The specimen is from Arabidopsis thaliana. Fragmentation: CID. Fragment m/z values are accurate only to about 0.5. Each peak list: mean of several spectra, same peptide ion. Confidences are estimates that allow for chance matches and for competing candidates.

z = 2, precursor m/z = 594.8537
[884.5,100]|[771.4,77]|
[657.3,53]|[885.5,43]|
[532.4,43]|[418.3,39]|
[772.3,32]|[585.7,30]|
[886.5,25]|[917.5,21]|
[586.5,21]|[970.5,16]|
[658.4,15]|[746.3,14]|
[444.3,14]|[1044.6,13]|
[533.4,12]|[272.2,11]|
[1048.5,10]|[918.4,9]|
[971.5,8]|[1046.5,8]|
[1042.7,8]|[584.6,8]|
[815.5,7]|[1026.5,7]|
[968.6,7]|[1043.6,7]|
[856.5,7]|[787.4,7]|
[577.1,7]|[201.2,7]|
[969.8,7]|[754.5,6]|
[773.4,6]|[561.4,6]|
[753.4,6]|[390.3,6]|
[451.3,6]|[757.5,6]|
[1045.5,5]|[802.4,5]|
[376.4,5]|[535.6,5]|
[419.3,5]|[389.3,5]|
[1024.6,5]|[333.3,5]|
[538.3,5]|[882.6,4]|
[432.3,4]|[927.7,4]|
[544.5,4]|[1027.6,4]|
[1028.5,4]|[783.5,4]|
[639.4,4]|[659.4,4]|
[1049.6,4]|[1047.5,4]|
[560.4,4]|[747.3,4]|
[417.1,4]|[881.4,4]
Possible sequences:
  (itraq8)-LNPQVASR | 0.99
Modified residues: an iTRAQ 8-plex tag on the N-terminus
Formula: C44[13C]7H89N16[15N]O15
Calculated monoisotopic mass: 1187.6929 Da
Cleavages seen: 6 of 7
Taxon: Arabidopsis thaliana
Fragment assignments: y3 (333.3); y4 (432.3); y5 (560.4); y6 (657.3); y7 (771.4); b1 (418.3); b2 (532.4); b4 (757.5); b5 (856.5); b6 (927.7); y6-18 (639.4); y7-18 (753.4); a1 (390.3); prec-18^2 (585.7); b1 M+1 (419.3); b2 M+1 (533.4); y6 M+1 (658.4); y7 M+1 (772.3)